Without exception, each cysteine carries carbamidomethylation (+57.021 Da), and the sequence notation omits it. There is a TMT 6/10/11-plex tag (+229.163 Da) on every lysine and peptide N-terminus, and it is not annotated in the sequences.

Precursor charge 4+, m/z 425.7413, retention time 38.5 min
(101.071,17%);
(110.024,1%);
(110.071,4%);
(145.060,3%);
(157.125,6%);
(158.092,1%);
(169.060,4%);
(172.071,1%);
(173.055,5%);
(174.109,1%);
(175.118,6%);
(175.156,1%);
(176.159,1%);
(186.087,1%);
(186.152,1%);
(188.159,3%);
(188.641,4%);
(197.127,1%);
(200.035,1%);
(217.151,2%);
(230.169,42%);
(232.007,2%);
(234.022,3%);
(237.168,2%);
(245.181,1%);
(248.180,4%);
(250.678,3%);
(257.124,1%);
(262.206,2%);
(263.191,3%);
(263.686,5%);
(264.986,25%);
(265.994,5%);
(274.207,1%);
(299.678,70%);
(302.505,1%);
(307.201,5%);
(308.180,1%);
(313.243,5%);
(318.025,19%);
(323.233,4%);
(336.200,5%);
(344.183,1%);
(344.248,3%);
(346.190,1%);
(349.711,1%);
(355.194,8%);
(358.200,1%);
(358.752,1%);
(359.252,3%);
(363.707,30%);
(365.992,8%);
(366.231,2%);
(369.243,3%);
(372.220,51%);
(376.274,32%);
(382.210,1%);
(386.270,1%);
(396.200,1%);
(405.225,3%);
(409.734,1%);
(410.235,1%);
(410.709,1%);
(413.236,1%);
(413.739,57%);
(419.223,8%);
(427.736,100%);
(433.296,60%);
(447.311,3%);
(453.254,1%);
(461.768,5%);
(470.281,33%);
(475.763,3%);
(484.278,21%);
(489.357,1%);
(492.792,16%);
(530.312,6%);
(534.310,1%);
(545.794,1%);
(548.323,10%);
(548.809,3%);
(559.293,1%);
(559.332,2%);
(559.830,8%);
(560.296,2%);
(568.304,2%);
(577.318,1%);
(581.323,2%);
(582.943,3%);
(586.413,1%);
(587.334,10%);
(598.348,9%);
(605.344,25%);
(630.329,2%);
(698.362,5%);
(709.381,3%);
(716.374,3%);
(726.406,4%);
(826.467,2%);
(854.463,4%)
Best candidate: RPDQQLQGDGK - almost certain, 99%
Chemical formula: C66[13C]8H124N20[15N]2O23 | Calculated monoisotopic mass: 1698.9419 Da | Precursor error: -3.4 ppm | Backbone bonds with an ion: 9 of 10 | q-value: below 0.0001 | Protein match: SERPINE1 mRNA-binding protein 1 (Serbp1, Q9CY58) | Residues: 112-122 | Protein's organism: Mus musculus | Residues the ladder does not order: P2-D3
Peak annotations: 376.274 = y1 | 188.641 = y1^2+ | 433.296 = y2 | 217.151 = y2^2+ | 548.323 = y3 | 605.344 = y4 | 386.270 = b1 | 598.348 = b3 | 299.678 = b3^2+ | 726.406 = b4 | 363.707 = b4^2+ | 854.463 = b5 | 427.736 = b5^2+ | 484.278 = b6^2+ | 359.252 = y1-17 | 530.312 = y3-18 | 587.334 = y4-18 | 716.374 = y5-17 | 358.200 = y5-18^2+ | 581.323 = b3-17 | 709.381 = b4-17 | 355.194 = b4-17^2+ | 419.223 = b5-17^2+ | 475.763 = b6-17^2+ | 568.304 = b8-17^2+ | 826.467 = a5 | 145.060 = int. GD-28 | 158.092 = int. QG-28 | 173.055 = int. GD | 186.087 = int. QG | 257.124 = int. QQ | 101.071 = imm. Q | 230.169 = cleaved tag

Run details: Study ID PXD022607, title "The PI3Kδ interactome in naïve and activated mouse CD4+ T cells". The sample is from Mus musculus. Recorded for this sample: material: CD4+ T cell blasts; extract: streptavidin affinity purification; mixed: p110δ-AviTag vs control pull-down, unstimulated vs TCR-stimulated. The peptides come from proteins digested with trypsin. How were the spectra acquired? On Q Exactive Plus, using HCD.